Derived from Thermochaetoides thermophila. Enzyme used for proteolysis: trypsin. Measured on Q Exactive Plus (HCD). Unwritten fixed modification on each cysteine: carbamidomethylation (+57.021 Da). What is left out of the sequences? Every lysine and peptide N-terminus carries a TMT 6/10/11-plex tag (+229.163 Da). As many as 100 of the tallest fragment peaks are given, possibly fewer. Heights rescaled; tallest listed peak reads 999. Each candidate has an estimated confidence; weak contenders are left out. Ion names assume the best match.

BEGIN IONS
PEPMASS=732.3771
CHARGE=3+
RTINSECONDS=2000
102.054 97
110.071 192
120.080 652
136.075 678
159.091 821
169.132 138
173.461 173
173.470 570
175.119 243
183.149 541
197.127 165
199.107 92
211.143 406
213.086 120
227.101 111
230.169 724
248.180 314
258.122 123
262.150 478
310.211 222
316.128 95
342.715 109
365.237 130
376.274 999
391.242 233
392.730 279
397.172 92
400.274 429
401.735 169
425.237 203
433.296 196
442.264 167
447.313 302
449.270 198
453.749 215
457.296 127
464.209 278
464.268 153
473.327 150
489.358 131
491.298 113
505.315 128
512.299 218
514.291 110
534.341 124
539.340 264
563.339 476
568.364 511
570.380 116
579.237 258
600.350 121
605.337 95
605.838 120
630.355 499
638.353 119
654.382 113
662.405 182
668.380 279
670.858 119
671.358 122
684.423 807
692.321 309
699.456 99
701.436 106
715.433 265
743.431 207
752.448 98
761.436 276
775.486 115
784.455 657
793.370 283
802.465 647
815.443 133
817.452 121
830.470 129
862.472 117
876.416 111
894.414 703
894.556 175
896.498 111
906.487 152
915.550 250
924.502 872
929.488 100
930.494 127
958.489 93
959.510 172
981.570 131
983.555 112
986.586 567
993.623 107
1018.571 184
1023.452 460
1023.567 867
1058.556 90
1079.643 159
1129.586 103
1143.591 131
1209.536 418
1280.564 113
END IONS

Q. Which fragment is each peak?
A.
159.091	W immonium
230.169	intact tag
894.414	y8
784.455	b6-H2O
120.080	F immonium
802.465	b6
986.586	b8
568.364	b4
262.150	y2
1023.452	y9
400.274	b2
1209.536	y10
692.321	y6
793.370	y7
464.209	y4
715.433	b5
579.237	y5
915.550	b7
175.119	y1
1280.564	y11
102.054	E immonium

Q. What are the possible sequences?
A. AVPAFSLAWETTIDSDSR, probability 0.99

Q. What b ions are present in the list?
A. b2, b4, b5, b6, b7 and b8.

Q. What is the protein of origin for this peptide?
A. D-arabinono-1,4-lactone oxidase (CTHT_0014270, G0S1N8, Chaetomium thermophilum), residues 209 to 226.

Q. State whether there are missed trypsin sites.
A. No missed sites.

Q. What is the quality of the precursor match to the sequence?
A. The error is -0.7 ppm, given a calculated m/z of 732.3776.